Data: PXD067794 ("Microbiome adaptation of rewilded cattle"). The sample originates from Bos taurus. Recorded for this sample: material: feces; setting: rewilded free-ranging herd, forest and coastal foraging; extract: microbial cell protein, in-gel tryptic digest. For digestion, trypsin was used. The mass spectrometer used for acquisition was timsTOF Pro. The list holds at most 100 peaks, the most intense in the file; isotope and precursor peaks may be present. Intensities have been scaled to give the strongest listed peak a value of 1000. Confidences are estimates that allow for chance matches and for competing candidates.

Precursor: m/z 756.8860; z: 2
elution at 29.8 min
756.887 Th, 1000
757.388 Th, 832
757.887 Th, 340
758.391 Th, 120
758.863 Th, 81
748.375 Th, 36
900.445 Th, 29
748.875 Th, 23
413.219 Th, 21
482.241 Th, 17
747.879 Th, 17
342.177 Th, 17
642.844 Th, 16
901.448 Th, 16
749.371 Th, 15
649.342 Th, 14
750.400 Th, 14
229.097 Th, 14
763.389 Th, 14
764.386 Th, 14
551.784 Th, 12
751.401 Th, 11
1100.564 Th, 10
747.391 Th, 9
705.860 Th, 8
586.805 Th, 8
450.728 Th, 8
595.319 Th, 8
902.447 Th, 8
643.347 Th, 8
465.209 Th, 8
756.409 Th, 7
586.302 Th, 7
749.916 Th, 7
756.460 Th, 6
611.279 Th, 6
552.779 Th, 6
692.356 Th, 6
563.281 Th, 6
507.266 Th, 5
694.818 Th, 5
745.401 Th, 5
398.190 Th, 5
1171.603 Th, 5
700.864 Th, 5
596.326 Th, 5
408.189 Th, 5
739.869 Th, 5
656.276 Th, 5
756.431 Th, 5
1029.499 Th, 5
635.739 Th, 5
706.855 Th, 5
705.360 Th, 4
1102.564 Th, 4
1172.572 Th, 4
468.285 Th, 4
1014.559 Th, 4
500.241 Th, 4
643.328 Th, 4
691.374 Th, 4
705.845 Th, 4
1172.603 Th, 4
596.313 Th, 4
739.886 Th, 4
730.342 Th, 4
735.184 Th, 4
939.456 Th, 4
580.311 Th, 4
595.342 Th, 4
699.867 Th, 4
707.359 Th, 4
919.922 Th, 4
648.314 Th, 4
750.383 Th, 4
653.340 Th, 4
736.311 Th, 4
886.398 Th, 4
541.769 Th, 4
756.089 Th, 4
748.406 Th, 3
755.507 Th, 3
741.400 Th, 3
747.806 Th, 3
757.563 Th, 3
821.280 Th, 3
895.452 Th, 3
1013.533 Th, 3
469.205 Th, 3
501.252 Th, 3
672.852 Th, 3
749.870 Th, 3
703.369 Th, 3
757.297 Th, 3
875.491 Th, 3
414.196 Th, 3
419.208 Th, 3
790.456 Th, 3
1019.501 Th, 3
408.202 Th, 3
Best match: (cam)-GNLASIHNFNVNR 0.85
Mods: carbamidomethylation on the N-terminus | Formula: C64H101N23O20 | Calculated mass: 1511.7593 Da | Bond coverage: 9 of 12 | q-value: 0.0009 | Source protein: MGC140461 protein (MGC140461, A4IF76) | Species: Bos taurus | Precursor neutral mass: 1511.757 Da | Residues whose order the peaks leave open: F9-N10, V11-R13
Fragment assignments: y5+ at 649.342, y6+ at 763.389, y7+ at 900.445, y7++ at 450.728, y8+ at 1013.533, y8++ at 507.266, y9+ at 1100.564, y10+ at 1171.603, y10++ at 586.302, y11++ at 642.844, y12++ at 699.867, b2+ at 229.097, b3+ at 342.177, b4+ at 413.219, b5+ at 500.241, b7+ at 750.400, b10++ at 563.281, y9-H2O++ at 541.769, b5-H2O+ at 482.241, b6-H2O+ at 595.319, b6-NH3+ at 596.313, parent-H2O++ at 747.879, parent-NH3++ at 748.375, parent++ at 756.887, y10++ 13C at 586.805, b6-H2O+ 13C at 596.326, y11++ 13C at 643.347, parent-NH3++ 13C at 748.875, parent-NH3++ 13C2 at 749.371, parent-NH3++ 13C3 at 749.870, b7+ 13C at 751.401, parent++ 13C at 757.388, parent++ 13C2 at 757.887, parent++ 13C3 at 758.391, y6+ 13C at 764.386, y7+ 13C at 901.448, y7+ 13C2 at 902.447, y10+ 13C at 1172.603